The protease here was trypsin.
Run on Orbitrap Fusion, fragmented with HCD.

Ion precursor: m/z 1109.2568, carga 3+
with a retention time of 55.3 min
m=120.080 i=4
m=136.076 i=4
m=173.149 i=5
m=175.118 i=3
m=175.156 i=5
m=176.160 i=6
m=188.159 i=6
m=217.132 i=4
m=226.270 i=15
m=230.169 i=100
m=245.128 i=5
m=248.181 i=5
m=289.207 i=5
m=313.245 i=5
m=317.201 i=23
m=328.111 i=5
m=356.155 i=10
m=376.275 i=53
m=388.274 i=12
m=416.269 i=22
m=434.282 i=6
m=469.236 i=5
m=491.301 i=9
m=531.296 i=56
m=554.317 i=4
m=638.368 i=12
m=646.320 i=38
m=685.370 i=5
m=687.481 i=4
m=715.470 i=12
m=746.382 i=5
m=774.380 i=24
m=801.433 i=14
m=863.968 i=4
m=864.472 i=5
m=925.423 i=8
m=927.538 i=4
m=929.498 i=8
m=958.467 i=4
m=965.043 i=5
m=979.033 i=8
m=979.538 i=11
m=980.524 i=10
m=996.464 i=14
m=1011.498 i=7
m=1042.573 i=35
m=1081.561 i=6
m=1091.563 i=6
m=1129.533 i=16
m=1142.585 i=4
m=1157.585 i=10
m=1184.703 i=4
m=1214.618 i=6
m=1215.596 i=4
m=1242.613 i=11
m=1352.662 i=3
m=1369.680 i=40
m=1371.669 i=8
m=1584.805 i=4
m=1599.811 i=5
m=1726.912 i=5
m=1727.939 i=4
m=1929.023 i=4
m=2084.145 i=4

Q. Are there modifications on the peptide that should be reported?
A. Yep: a TMT 6/10/11-plex tag on the N-terminus, deamidation on N3, a TMT 6/10/11-plex tag on K14 and a TMT 6/10/11-plex tag on K23.

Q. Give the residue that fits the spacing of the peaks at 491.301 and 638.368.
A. The residue mass of phenylalanine (F) is 147.068, which matches the gap of 147.067.

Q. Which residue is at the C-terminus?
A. Lysine (K)

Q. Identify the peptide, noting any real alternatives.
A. (+229.16)-SVN(+0.98)DQPSGNLPFLK(+229.16)PDDIQYFDK(+229.16) - 0.99

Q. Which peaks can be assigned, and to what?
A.
  120.080 immonium F
  136.076 immonium Y
  217.132 int PF-CO
  230.169 intact tag
  245.128 int PF
  289.207 a1
  317.201 b1
  328.111 int PDD
  356.155 int PSGN
  376.275 y1
  388.274 a2
  416.269 b2
  469.236 int PSGNL
  491.301 y2
  531.296 b3
  638.368 y3
  646.320 b4
  685.370 int K(+229.16)PDD
  715.470 int PFLK(+229.16)
  746.382 a5
  774.380 b5
  801.433 y4
  863.968 y10(2+)
  864.472 y10(2+) isotope
  929.498 y5
  958.467 b7
  979.033 b14(2+)
  979.538 b14(2+) isotope
  1042.573 y6
  1129.533 b9
  1142.585 b17(2+)
  1157.585 y7
  1214.618 a10
  1242.613 b10
  1352.662 y9-NH3
  1369.680 y9
  1599.811 b13
  1726.912 y10
  2084.145 y13